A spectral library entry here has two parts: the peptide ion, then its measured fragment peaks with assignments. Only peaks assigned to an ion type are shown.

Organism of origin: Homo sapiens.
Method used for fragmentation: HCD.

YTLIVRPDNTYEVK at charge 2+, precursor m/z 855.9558
[129.1023]=53 "y(1)-H2O"
[130.0863]=49 "y(1)-NH3"
[136.0758]=99 "immonium Y"
[147.1129]=87 "y(1)"
[228.1703]=12 "y(2)-H2O"
[237.1233]=47 "a(2)"
[246.1811]=89 "y(2)"
[247.1076]=34 "b(2)-H2O"
[265.1182]=50 "b(2)"
[293.1131]=13 "YE internal"
[357.2130]=30 "y(3)-H2O"
[360.1915]=65 "b(3)-H2O"
[375.2234]=19 "y(3)"
[378.2021]=19 "b(3)"
[491.2866]=12 "b(4)"
[538.2868]=12 "y(4)"
[587.3161]=11 "b(10) 2+"
[746.4557]=23 "b(6)"
[958.5350]=39 "b(8)"
[965.4551]=14 "y(8)"
[1072.5786]=20 "b(9)"
[1121.5571]=12 "y(9)"
[1145.6306]=20 "a(10)"
[1155.6112]=13 "b(10)-H2O"
[1173.6252]=53 "b(10)"
[1220.6257]=15 "y(10)"
[1308.6937]=28 "a(11)"
[1333.7094]=13 "y(11)"
[1336.6899]=27 "b(11)"
[1437.7360]=48 "a(12)"
[1446.7924]=13 "y(12)"
[1465.7308]=100 "b(12)"
[1536.8046]=17 "a(13)"
[1564.8000]=13 "b(13)"
Probability: 0.99

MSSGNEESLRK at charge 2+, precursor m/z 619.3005
[104.0538]=100 "immonium M"
[129.1031]=50 "y(1)-H2O"
[130.0872]=32 "y(1)-NH3"
[147.1137]=56 "y(1)"
[191.0860]=77 "a(2)"
[201.0708]=19 "b(2)-H2O"
[201.1251]=12 "SL internal"
[219.0810]=47 "b(2)"
[288.1025]=26 "b(3)-H2O"
[303.2155]=20 "y(2)"
[466.7449]=21 "y(8) 2+"
[501.7496]=17 "y(9)-NH3 2+"
[503.3324]=48 "y(4)"
[510.2629]=75 "y(9) 2+"
[553.7789]=70 "y(10) 2+"
[610.7831]=25 "p-NH3 2+"
[611.2906]=27 "p-NH3 2+ M+1"
[632.3763]=63 "y(5)"
[761.4187]=47 "y(6)"
[875.4633]=21 "y(7)"
[932.4863]=42 "y(8)"
[1002.4946]=15 "y(9)-NH3"
[1019.5161]=78 "y(9)"
[1106.5498]=56 "y(10)"
Probability: 0.99

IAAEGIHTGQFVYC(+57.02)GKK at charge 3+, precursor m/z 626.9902
[120.0807]=20 "immonium F"
[129.1022]=100 "y(1)-H2O"
[130.0862]=17 "y(1)-NH3"
[136.0757]=23 "immonium Y"
[147.1129]=35 "y(1)"
[157.1336]=38 "a(2)"
[185.1285]=33 "b(2)"
[186.1239]=15 "GK internal"
[258.1084]=17 "AEG internal"
[332.2292]=11 "y(3)"
[492.2603]=18 "y(4)"
[594.3027]=25 "y(10) 2+"
[655.3235]=21 "y(5)"
[662.8276]=17 "y(11) 2+"
[847.9185]=14 "y(15) 2+"
[883.4384]=19 "y(16) 2+"
[1086.5381]=17 "y(9)"
[1187.5865]=21 "y(10)"
[1324.6458]=14 "y(11)"
Probability: 0.99